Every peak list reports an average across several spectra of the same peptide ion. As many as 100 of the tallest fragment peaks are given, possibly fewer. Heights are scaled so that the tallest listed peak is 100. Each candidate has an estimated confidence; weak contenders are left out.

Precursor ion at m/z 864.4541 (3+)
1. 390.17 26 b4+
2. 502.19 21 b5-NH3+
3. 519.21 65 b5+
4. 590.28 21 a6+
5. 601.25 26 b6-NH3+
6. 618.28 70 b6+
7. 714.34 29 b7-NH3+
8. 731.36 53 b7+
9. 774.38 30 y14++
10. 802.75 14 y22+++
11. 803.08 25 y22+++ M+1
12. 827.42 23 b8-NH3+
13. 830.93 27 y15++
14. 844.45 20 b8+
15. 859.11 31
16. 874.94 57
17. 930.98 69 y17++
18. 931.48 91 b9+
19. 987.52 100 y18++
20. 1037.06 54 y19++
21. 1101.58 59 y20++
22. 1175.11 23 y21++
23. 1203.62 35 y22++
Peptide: NAGFEVIISIRPGNAPLPDNHGFR (90%)
Mods: none
Chemical formula: C116H179N35O33
Protein: Probable bifunctional methylthioribulose-1-phosphate dehydratase/enolase-phosphatase E1 (B4G0F3)

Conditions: Sample species: Zea mays. The spectra were recorded with CID fragmentation.